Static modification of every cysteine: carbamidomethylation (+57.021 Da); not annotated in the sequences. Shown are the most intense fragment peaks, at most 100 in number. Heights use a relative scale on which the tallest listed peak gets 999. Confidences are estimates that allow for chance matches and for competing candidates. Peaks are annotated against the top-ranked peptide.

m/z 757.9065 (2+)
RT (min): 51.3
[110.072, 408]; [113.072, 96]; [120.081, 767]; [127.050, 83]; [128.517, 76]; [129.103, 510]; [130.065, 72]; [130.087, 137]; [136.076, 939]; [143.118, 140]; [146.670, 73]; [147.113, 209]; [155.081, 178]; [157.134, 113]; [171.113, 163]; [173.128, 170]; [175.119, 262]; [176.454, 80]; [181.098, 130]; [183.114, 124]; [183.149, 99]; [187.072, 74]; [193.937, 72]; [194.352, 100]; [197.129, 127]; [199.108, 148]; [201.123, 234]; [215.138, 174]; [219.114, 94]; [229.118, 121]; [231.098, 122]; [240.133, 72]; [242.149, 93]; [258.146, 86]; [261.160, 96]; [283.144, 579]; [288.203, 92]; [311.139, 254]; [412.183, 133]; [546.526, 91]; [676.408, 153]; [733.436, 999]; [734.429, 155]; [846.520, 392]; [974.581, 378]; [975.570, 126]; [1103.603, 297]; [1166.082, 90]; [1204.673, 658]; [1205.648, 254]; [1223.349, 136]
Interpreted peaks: 175.12 [y1 +R], 288.20 [y2 +L], 676.41 [y5 +FQI], 733.44 [y6 +G], 846.52 [y7 +L], 974.58 [y8 +Q], 1103.60 [y9 +E], 1204.67 [y10 +T], 311.14 [b2 +FY], 412.18 [b3 +T], 283.14 [a2], 143.12 [internal-LG-CO], 171.11 [internal-LG], 231.10 [internal-TE], 242.15 [internal-QL], 120.08 [imm. F], 136.08 [imm. Y]
Possible sequences:
1. FYTEQLGFQILR: high, 99%
Mods: none
Mass error: +3.7 ppm
Matched intensity: 57%
Backbone bonds with an ion: 8 of 11
Protein: Glyoxalase family protein (ANACAC_01755, B0MDW1)
Neutral mass: 1513.798 Da
Order not shown by the fragments: F1-Y2, F8-I10

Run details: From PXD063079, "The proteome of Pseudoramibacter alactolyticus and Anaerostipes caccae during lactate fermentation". The study's record names Anaerostipes caccae and Pseudoramibacter alactolyticus. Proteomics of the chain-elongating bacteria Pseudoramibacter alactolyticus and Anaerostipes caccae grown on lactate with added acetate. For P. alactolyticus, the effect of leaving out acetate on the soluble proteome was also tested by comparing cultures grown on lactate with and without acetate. Mid-exponential cell pellets lysed by bead beating in deoxycholate/B-PER, TCA precipitation, reduction/alkylation, trypsin digestion, C18 tip cleanup; label-free nanoLC-MS/MS on Q Exactive, C18, positive mode, Top10 DDA. Recorded for this sample: material: cells; time: mid-exponential phase. The digestion used trypsin. MS/MS on Q Exactive, fragmentation by HCD.